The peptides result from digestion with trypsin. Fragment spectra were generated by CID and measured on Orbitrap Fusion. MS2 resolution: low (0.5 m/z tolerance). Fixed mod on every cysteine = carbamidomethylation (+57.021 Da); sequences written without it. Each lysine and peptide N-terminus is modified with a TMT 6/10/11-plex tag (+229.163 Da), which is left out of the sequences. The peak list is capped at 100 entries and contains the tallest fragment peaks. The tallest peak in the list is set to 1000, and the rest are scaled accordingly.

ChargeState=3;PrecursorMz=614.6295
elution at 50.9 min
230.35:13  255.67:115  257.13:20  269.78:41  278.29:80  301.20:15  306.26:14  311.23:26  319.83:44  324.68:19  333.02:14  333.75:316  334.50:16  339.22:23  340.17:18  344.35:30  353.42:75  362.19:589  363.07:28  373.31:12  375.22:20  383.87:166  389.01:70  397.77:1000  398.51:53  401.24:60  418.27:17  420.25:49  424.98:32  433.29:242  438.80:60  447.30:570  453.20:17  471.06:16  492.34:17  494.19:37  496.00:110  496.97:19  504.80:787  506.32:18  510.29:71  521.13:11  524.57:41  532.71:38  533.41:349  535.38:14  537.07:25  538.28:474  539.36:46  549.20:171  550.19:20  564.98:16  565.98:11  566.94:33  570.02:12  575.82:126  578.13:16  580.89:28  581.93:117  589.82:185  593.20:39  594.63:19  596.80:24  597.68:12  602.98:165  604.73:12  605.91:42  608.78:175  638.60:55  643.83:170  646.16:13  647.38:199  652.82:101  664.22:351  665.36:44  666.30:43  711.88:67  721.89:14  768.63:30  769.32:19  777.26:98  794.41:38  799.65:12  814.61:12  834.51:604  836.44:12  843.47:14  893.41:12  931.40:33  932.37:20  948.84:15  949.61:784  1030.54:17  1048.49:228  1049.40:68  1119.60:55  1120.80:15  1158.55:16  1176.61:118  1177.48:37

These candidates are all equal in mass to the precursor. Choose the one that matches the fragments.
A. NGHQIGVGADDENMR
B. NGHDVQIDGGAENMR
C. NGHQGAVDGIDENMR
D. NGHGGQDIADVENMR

The answer is C. The b and y ions that match come to 22 for A, 15 for B, 31 for C and 15 for D.

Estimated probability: 0.99
Peak identities: 269.78 = b3++, 333.75 = b4++, 344.35 = b1, 362.19 = b5++, 397.77 = b6++, 401.24 = b2, 420.25 = y3, 447.30 = b7++, 496.00 = b8-H2O++, 504.80 = b8++, 510.29 = a3, 533.41 = b9++, 538.28 = b3, 539.36 = b3 M+1, 549.20 = y4, 550.19 = y4 M+1, 589.82 = b10++, 608.78 = p-H2O+++, 643.83 = y12-H2O++, 647.38 = b11++, 652.82 = y12++, 664.22 = y5, 665.36 = y5 M+1, 711.88 = b12++, 777.26 = y6, 794.41 = b6, 834.51 = b14++ or y7, 949.61 = y8, 1048.49 = y9, 1049.40 = y9 M+1, 1119.60 = y10, 1120.80 = y10 M+1, 1176.61 = y11, 1177.48 = y11 M+1